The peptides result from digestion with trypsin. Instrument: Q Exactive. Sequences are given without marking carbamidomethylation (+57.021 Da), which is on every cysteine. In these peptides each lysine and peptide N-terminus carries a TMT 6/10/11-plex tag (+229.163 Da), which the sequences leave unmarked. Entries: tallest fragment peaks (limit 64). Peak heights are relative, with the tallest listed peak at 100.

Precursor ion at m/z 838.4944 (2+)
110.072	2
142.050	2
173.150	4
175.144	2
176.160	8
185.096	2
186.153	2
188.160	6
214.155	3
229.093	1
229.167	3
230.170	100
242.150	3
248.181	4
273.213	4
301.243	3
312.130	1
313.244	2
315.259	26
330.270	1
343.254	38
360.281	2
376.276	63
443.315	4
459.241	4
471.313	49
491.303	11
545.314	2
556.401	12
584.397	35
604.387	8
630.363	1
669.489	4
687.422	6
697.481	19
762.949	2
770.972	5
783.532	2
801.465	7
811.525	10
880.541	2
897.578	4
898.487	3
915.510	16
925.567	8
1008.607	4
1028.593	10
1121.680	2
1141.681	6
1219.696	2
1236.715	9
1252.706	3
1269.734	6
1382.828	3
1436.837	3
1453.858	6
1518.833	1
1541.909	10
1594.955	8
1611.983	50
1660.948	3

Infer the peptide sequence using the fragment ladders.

From precursor m/z 838.4944 and charge 2+, the neutral mass comes to 1674.974 Da.

y series from the C-terminal end, starting value H2O + H+ (19.018):
y1 376.276: +357.258 = K(+229.16)
y2 491.303: +115.027 = D
y3 604.387: +113.084 = L/I
Gap from the last y ion to MH+: 1071.59 = an unresolved gap

b series, N-terminal residue first, counted from a proton (1.007):
b1 343.254: +342.247 = L/I with the terminal +229.16
b2 471.313: +128.059 = Q
b3 584.397: +113.084 = L/I
b4 697.481: +113.084 = L/I
b5 811.525: +114.044 = N
b6 925.567: +114.042 = N

The complement of y 604.387 lies 147.03 from b 925.567: M(+15.99)

IQLINNM[+15.9949]LDK matches; calculated mass 1674.974 Da. The steps do not tell L from I, so the letters chosen there are not shown by the ladders.

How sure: 99%
Explained peaks: 214.155 internal QL-CO, 229.093 internal NN, 230.170 intact tag, 242.150 internal QL, 315.259 a(1)+, 343.254 b(1)+, 376.276 y(1)+, 443.315 a(2)+, 471.313 b(2)+, 491.303 y(2)+, 556.401 a(3)+, 584.397 b(3)+, 604.387 y(3)+, 669.489 a(4)+, 687.422 y(4)-CH4SO+, 697.481 b(4)+, 783.532 a(5)+, 801.465 y(5)-CH4SO+, 811.525 b(5)+, 897.578 a(6)+, 915.510 y(6)-CH4SO+, 925.567 b(6)+, 1008.607 b(7)-CH4SO+, 1028.593 y(7)-CH4SO+, 1141.681 y(8)-CH4SO+, 1236.715 b(9)-CH4SO+, 1269.734 y(9)-CH4SO+